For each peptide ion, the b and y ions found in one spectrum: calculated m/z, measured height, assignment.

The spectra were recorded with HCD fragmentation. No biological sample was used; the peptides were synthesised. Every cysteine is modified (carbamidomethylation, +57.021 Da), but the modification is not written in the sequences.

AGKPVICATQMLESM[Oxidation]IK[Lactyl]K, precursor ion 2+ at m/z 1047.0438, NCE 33
147.113 15 y1
257.161 26 b3
347.229 100 y2
354.214 21 b4
453.282 49 b5
460.313 29 y3
566.366 41 b6
607.348 17 y4
694.380 30 y5
823.423 21 y6
936.507 19 y7
1067.547 13 y8
1296.654 22 y10
1367.691 23 y11

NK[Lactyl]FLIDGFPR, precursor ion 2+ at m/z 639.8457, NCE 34
175.119 37 y1
272.172 12 y2
315.166 68 b2
419.240 5 y3
462.235 30 b3
476.262 59 y4
575.319 5 b4
591.289 24 y5
704.373 42 y6
817.457 55 y7
964.525 100 y8
1164.641 4 y9

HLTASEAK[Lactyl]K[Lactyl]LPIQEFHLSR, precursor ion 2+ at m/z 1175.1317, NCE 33
175.119 12 y1
251.150 67 b2
262.151 6 y2
352.198 13 b3
375.235 9 y3
423.235 7 b4
510.267 5 b5
512.294 12 y4
639.310 11 b6
659.362 11 y5
710.347 14 b7
788.405 7 y6
910.463 15 b8
916.464 10 y7
1110.579 30 b9
1126.600 100 y9
1223.663 21 b10
1239.684 37 y10
1439.801 23 y11
1639.917 17 y12
1710.954 15 y13
1839.996 5 y14
1927.028 7 y15
1998.065 6 y16

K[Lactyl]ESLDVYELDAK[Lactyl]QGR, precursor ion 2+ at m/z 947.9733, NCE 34
175.119 77 y1
232.140 29 y2
330.166 45 b2
417.198 74 b3
631.352 49 y5
859.463 29 y7
988.506 52 y8
1151.569 100 y9
1250.638 41 y10
1365.664 31 y11
1478.749 17 y12
1565.781 39 y13

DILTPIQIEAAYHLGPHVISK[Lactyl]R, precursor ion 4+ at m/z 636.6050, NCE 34
175.119 22 y1
229.118 100 b2
342.202 20 b3
360.217 9 y9+++
375.235 6 y2
405.903 3 y10+++
406.243 4 y6++
443.250 13 b4
454.769 6 y7++
462.267 15 y3
483.280 13 y8++
507.616 3 y13+++
539.822 18 y9++
575.351 27 y4
588.325 3 y15+++
608.352 26 y10++
631.011 2 y16+++
674.420 17 y5
689.883 20 y11++
701.057 23 y18+++
725.402 21 y12++
734.739 15 y19+++
760.920 43 y13++
811.478 4 y6
825.442 69 y14++
881.984 68 y15++
908.531 26 y7
946.013 57 y16++
965.553 86 y8
1002.555 20 y17++
1051.081 14 y18++
1078.637 39 y9
1215.696 21 y10
1378.759 10 y11
1449.796 2 y12
1520.833 5 y13

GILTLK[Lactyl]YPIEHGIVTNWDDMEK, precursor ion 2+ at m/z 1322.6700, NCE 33
147.113 20 y1
171.113 32 b2
276.155 19 y2
284.197 39 b3
385.245 63 b4
407.196 27 y3
498.329 15 b5
522.223 40 y4
637.250 30 y5
698.445 15 b6
722.830 6 y12++
823.329 35 y6
861.508 7 b7
892.420 29 y15++
937.372 30 y7
973.951 15 y16++
1038.420 57 y8
1074.009 10 y17++
1137.488 45 y9
1250.572 15 y10
1307.594 70 y11
1337.746 8 b11
1394.768 10 b12
1444.653 52 y12
1573.695 20 y13
1686.779 6 y14
1783.832 100 y15
1946.895 37 y16